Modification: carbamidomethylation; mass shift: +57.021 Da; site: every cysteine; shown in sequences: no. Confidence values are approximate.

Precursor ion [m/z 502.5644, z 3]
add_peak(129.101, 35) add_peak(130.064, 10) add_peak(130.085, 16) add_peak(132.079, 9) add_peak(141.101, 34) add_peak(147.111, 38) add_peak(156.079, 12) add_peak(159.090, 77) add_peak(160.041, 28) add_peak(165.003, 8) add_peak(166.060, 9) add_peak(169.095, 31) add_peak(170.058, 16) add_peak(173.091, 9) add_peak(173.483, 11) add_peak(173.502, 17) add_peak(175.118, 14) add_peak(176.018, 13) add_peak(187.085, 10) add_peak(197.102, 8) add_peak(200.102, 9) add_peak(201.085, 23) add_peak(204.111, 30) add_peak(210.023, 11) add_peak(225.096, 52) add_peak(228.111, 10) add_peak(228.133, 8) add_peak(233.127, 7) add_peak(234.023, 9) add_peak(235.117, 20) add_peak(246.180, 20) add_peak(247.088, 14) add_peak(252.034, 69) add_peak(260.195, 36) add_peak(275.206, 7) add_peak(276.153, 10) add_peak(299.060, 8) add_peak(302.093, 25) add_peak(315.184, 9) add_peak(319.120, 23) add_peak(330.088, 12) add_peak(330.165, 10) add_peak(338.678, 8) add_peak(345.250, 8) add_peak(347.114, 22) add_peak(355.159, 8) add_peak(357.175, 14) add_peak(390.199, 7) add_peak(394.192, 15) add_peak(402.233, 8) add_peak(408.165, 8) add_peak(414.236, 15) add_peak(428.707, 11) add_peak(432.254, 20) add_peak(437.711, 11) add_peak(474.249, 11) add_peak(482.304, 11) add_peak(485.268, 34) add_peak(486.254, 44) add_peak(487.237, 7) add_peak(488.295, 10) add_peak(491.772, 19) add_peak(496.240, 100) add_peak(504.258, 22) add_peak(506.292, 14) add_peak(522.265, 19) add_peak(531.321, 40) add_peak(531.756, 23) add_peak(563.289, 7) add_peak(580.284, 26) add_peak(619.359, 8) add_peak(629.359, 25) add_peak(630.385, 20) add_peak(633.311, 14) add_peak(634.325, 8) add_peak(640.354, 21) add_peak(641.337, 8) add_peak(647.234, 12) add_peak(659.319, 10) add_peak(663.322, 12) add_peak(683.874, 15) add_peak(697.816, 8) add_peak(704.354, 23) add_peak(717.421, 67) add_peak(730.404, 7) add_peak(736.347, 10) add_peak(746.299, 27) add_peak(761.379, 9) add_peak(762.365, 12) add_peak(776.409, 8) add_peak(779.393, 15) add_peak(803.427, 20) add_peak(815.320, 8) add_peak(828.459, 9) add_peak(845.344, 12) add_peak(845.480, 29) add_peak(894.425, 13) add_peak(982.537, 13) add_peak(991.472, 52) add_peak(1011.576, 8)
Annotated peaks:
y1 147.111
y2 246.180
y3 345.250
y4 482.304
y5 619.359
y6 779.393
y6²⁺ 390.199
y7 894.425
y8 991.472
y8²⁺ 496.240
y9²⁺ 531.756
y10²⁺ 580.284
b2 347.114
y1-H2O 129.101
y1-NH3 130.085
y6-NH3 762.365
y8-H2O²⁺ 487.237
a2 319.120
internal-PDCHH 647.234
internal-PDCHHV 746.299
imm(W) 159.090
Ranked matches:
1. WCPAPDCHHVVK (high, 99%)
Modifications: only the fixed ones; Precursor error: +0.7 ppm; Bonds covered: 10 of 11; Source protein: E3 ubiquitin-protein ligase ARIH1 (Arih1, Q9Z1K5); Residues: 273-284; Order taken from the database: W1-C2
Probable co-eluting peptide: HSPSIHQSVVAVSR/3 at m/z 501.94, with y1 175.118, b2 225.096, y4 432.254, b5 522.265, y5 531.321, y6 630.385, b6 659.319, y7 717.421, y8 845.480, y9 982.537

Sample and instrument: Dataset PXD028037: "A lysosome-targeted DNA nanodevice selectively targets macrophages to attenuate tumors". The sample originates from Mus musculus. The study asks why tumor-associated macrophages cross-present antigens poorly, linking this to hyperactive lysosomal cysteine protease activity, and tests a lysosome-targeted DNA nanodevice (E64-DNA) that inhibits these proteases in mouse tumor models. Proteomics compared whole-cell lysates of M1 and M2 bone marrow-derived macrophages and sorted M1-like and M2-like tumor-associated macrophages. The proteins were cleaved with trypsin. Fragmentation was carried out by HCD, with Orbitrap Fusion Lumos as the instrument.